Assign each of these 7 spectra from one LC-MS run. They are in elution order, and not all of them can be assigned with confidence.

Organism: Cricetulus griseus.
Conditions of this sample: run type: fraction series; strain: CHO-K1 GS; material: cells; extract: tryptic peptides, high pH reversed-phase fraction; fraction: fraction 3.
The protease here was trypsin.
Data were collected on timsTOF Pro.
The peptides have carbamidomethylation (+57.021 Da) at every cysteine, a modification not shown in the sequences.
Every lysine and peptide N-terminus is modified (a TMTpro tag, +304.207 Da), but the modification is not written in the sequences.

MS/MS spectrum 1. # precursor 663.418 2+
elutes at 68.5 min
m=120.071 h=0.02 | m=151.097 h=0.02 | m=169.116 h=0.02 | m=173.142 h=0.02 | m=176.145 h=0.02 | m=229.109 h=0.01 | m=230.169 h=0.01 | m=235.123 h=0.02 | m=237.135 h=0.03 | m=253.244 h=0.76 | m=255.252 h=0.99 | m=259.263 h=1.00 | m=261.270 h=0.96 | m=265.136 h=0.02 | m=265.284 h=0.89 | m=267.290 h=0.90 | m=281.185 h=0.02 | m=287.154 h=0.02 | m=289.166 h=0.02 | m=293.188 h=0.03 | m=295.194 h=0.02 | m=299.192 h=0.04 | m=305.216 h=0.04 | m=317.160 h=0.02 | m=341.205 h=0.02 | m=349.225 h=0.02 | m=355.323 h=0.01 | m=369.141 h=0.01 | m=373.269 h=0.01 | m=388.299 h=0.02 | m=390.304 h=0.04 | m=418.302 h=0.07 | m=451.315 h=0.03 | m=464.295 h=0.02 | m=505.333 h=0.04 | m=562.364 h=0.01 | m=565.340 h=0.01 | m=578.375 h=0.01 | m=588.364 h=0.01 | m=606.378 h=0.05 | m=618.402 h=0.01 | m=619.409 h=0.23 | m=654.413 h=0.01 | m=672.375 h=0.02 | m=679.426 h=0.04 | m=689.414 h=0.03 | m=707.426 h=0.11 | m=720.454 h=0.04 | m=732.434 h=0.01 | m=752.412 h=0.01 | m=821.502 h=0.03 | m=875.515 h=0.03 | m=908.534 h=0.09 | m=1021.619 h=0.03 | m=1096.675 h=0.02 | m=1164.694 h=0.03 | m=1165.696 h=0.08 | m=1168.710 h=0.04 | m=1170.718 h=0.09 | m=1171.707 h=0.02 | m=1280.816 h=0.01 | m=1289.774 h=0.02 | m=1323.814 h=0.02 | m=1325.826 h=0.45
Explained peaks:
m/z 1325.826: p
m/z 619.409: y3
m/z 707.426: b4
m/z 908.534: y6
m/z 418.302: b1
m/z 606.378: b3
m/z 720.454: y4
m/z 390.304: a1
m/z 679.426: a4
m/z 305.216: cleaved tag
m/z 505.333: b2
m/z 451.315: y1
m/z 821.502: y5
m/z 875.515: b6
m/z 689.414: b4-H2O
m/z 578.375: a3
m/z 588.364: b3-H2O
m/z 654.413: p-H2O++
Interpretation: ISTTPAK
Reliability: low, 60%

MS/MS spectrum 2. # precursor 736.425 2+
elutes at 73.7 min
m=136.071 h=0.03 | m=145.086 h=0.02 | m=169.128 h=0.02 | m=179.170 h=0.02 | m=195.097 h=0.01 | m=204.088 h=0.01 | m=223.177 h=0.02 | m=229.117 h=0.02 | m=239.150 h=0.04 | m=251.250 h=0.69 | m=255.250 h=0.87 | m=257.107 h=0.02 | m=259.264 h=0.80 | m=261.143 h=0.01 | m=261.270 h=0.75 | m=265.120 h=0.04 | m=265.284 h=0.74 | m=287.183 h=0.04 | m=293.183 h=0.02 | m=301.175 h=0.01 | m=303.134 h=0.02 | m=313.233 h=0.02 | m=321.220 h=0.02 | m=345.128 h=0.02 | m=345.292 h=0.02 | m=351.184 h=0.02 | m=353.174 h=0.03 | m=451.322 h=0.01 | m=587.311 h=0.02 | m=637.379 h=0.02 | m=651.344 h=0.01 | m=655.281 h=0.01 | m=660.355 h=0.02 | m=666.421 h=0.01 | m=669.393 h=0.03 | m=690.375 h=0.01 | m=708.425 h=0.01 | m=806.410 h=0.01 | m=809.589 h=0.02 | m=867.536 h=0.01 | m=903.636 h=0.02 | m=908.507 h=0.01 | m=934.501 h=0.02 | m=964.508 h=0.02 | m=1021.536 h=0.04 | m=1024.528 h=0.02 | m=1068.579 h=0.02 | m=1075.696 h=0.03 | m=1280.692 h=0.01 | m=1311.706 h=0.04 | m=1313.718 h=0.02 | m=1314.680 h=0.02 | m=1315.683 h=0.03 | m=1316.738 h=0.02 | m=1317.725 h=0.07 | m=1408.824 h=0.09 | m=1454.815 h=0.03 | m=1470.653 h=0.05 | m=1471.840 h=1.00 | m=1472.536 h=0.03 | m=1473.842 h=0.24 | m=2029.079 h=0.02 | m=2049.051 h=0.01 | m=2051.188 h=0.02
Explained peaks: nothing assigned
Interpretation: not identified

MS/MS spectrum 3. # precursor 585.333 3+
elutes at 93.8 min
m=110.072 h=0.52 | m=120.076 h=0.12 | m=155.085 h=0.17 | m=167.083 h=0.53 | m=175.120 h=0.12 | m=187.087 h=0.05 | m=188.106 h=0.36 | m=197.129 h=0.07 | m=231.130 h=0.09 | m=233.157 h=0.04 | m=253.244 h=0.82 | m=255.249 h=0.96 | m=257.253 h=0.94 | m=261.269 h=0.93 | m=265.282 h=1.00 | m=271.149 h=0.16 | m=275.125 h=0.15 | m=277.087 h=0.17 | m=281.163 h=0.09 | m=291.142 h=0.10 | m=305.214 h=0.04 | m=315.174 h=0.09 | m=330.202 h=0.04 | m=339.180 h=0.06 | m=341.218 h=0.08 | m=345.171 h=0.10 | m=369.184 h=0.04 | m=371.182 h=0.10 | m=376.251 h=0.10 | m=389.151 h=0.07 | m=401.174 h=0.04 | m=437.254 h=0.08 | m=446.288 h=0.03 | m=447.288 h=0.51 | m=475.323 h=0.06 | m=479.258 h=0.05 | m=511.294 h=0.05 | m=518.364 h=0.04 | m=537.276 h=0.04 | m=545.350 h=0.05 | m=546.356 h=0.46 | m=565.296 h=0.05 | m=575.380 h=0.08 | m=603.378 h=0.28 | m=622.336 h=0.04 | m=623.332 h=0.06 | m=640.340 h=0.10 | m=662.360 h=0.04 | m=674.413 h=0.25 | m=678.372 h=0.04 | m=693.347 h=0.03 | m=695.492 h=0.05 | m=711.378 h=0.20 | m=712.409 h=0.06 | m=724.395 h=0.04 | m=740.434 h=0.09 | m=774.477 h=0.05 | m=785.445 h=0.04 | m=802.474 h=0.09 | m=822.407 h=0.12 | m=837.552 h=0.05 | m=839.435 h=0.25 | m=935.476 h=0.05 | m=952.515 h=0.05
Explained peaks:
m/z 447.288: b2
m/z 546.356: b3
m/z 674.413: b4
m/z 839.435: y8
m/z 711.378: y7
m/z 175.120: y1
m/z 822.407: y8-NH3
m/z 376.251: b1
m/z 640.340: y6
m/z 802.474: b5
m/z 437.254: y4-NH3
m/z 952.515: y9
m/z 774.477: a5
m/z 511.294: y5
m/z 785.445: b5-NH3
m/z 622.336: y6-H2O
m/z 305.214: cleaved tag
m/z 518.364: a3
Interpretation: AAVQQLQAEGLS(-18.01)PR
Reliability: medium, 80%

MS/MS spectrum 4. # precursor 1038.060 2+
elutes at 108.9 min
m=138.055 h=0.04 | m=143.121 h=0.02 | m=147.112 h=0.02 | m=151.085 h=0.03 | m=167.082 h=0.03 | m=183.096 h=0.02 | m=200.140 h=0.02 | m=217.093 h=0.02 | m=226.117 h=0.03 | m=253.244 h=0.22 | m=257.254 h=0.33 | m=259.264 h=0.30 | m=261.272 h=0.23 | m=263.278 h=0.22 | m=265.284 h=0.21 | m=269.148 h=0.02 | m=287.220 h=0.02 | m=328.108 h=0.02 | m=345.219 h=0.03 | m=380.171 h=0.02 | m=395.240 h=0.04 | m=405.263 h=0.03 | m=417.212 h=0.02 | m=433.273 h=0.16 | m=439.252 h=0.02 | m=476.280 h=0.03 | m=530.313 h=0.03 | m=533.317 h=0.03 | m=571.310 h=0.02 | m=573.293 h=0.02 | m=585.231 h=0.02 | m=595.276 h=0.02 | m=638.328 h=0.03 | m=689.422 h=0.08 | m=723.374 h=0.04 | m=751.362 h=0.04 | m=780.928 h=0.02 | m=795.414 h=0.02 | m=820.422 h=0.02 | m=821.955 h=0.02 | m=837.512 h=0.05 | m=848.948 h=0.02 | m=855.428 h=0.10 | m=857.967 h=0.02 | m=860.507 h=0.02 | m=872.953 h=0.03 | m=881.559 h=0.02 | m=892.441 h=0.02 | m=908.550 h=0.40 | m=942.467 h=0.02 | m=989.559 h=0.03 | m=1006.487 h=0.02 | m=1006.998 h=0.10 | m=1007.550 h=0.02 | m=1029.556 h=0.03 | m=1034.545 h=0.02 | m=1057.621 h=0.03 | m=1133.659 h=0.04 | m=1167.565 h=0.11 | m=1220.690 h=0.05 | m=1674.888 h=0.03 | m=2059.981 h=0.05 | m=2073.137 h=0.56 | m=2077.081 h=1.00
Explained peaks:
m/z 908.550: b6
m/z 433.273: b1
m/z 1167.565: y13
m/z 855.428: y10
m/z 837.512: b5
m/z 1220.690: b9
m/z 1133.659: b8
m/z 1029.556: p-NH3++
m/z 942.467: y11
m/z 573.293: y7
m/z 417.212: y5
Interpretation: QPPPLAPQSPQGGVLGGGN
Reliability: fairly high, 85%
Explained intensity: 18%

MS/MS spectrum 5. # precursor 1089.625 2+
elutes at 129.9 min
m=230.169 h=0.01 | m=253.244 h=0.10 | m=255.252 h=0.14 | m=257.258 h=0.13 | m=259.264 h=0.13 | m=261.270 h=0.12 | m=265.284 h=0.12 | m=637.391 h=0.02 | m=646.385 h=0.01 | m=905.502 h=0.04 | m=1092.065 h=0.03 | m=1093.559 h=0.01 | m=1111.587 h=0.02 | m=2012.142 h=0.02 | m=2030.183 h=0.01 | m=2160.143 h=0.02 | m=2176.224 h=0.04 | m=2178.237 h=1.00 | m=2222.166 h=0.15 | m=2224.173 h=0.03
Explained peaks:
m/z 2178.237: p
m/z 905.502: b7
m/z 637.391: y2
m/z 646.385: b4
Interpretation: NAGVTASPPTDLIWK
Reliability: low, 60%

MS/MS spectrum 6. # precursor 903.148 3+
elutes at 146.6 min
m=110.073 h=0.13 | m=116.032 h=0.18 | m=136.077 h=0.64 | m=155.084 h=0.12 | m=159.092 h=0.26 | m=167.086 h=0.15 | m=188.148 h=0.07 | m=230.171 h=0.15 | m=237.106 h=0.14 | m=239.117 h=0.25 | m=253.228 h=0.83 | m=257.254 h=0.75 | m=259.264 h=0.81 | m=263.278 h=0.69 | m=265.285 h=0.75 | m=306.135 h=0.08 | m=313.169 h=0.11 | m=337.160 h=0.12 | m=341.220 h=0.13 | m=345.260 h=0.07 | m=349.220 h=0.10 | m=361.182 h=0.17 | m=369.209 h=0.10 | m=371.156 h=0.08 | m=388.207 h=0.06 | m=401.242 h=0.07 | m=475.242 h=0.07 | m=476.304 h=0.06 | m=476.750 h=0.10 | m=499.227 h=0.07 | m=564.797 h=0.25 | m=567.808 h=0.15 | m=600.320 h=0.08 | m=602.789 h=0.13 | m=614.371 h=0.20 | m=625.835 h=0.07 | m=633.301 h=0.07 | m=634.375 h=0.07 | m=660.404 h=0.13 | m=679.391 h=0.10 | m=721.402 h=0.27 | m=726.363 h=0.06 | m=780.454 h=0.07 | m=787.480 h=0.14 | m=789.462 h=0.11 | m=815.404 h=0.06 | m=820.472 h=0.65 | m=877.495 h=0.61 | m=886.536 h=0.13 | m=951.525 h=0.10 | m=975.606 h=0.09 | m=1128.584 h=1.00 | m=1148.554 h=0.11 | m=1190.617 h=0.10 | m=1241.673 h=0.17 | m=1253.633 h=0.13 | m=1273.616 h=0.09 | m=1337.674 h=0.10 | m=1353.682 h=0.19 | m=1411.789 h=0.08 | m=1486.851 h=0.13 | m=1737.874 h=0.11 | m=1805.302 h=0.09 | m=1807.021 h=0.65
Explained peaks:
m/z 1128.584: y11
m/z 820.472: b5
m/z 136.077: immonium Y
m/z 877.495: b6
m/z 721.402: b4
m/z 564.797: y11++
m/z 614.371: y6
m/z 1353.682: b10
m/z 1241.673: y12
m/z 1190.617: b9
m/z 371.156: internal GPTD
m/z 634.375: b3
Interpretation: SLESVGPTDYILPSCGIIASAPR
Reliability: fairly high, 90%
Explained intensity: 31%

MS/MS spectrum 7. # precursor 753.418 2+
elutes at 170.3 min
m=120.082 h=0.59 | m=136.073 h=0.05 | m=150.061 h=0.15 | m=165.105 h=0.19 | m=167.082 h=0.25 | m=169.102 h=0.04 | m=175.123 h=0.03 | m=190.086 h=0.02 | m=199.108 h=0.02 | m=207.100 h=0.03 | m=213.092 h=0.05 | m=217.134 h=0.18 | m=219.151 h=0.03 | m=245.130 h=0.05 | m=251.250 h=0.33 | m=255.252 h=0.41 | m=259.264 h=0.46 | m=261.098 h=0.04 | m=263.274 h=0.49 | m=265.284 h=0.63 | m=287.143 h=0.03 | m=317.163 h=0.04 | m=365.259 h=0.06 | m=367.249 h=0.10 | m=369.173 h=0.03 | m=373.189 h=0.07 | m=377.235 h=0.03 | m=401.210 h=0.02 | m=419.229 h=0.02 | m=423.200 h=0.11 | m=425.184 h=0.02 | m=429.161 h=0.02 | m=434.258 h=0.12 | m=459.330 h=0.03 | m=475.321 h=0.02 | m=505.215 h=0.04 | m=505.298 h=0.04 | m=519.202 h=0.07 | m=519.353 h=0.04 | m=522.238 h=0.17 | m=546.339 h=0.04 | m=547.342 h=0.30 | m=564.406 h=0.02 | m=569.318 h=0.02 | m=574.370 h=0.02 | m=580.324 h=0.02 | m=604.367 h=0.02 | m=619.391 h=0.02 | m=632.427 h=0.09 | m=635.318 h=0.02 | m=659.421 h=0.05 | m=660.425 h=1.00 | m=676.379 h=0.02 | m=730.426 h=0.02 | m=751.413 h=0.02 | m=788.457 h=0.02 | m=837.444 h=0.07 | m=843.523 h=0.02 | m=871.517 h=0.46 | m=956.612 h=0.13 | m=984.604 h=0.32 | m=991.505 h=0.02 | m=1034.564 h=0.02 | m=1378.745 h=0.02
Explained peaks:
m/z 660.425: b3
m/z 120.082: immonium F
m/z 871.517: b5
m/z 984.604: b6
m/z 547.342: b2
m/z 217.134: internal PF-CO
m/z 522.238: y4
m/z 150.061: y1
m/z 956.612: a6
m/z 434.258: b1
m/z 632.427: a3
m/z 373.189: internal PFQ
m/z 245.130: internal PF
m/z 505.215: y4-NH3
m/z 519.353: a2
m/z 843.523: a5
m/z 425.184: y3
m/z 635.318: y5
Interpretation: ELIPNIPFQM
Reliability: high, 99%
Explained intensity: 48% | Organism: Cricetulus griseus